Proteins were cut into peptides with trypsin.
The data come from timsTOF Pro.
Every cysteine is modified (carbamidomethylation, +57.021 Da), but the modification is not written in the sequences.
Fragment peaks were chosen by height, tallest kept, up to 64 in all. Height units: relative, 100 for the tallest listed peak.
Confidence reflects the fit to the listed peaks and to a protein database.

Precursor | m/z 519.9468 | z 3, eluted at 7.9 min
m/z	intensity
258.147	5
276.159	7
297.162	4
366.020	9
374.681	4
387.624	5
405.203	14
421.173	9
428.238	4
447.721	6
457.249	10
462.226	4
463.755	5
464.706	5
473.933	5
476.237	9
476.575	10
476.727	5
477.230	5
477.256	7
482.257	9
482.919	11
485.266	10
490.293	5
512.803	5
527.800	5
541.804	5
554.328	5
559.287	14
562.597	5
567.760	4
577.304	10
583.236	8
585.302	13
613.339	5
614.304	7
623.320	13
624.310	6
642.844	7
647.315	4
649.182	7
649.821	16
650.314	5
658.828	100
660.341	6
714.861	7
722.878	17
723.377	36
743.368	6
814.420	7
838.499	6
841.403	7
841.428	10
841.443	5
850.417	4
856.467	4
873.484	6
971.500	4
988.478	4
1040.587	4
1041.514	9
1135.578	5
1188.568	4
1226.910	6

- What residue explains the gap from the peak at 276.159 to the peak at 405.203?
  The spacing comes out at 129.044. That corresponds to glutamate (E), residue mass 129.043.

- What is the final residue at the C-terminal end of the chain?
  Lysine, K.

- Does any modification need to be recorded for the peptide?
  No modification to report.

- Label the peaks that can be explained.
  276.159  y2 +EK
405.203  y3 +E
476.237  y4 +A
873.484  y7 +RQI
658.828  y11^2
722.878  y12^2 +K
482.257  y12^3
485.266  b8^2
541.804  b9^2 +I
258.147  y2-H2O
856.467  y7-NH3
428.238  y7-H2O^2
614.304  y10-H2O^2
649.821  y11-H2O^2
650.314  y11-NH3^2

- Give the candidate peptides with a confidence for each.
  IKAEQDRQIAEEK [0.99]